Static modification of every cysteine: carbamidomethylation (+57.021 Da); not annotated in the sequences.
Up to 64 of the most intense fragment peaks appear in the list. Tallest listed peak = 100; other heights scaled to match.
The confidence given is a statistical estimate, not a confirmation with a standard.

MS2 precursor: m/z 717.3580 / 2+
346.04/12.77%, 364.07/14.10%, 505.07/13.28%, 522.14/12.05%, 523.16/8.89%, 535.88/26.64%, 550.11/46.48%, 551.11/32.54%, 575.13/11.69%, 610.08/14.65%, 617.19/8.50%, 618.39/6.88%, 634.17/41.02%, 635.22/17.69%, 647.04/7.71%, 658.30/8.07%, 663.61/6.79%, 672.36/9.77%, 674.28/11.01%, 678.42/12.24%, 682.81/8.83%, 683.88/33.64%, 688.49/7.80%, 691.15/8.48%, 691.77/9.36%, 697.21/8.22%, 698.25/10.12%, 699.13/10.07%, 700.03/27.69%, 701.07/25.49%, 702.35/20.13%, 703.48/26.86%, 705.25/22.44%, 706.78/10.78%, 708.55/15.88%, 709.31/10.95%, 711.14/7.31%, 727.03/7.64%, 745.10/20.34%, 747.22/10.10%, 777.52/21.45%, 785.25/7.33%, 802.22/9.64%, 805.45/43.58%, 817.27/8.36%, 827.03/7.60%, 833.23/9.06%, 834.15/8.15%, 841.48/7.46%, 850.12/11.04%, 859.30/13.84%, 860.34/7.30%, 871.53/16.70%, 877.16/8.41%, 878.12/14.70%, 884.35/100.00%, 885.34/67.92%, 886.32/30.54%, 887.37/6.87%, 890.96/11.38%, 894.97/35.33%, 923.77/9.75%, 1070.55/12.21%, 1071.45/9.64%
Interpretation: DTFWPIVNAAGDK (probable, 90%)
PTMs: none
Chemical formula: C66H96N16O20
Backbone bonds with an ion: 5 of 12
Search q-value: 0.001
Residues the ladder does not order: D1-F3, N8-K13
Interpreted peaks: 575.13 (y6), 674.28 (y7), 884.35 (y9), 1070.55 (y10), 535.88 (y10++), 364.07 (b3), 550.11 (b4), 647.04 (b5), 859.30 (b7), 346.04 (b3-H2O), 841.48 (b7-H2O), 522.14 (a4), 708.55 (prec-H2O++), 860.34 (b7 isotope), 885.34 (y9 isotope), 1071.45 (y10 isotope)

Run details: Digestion of the proteins employed trypsin. Fragmentation mode: CID. Fragment m/z values are accurate only to about 0.5.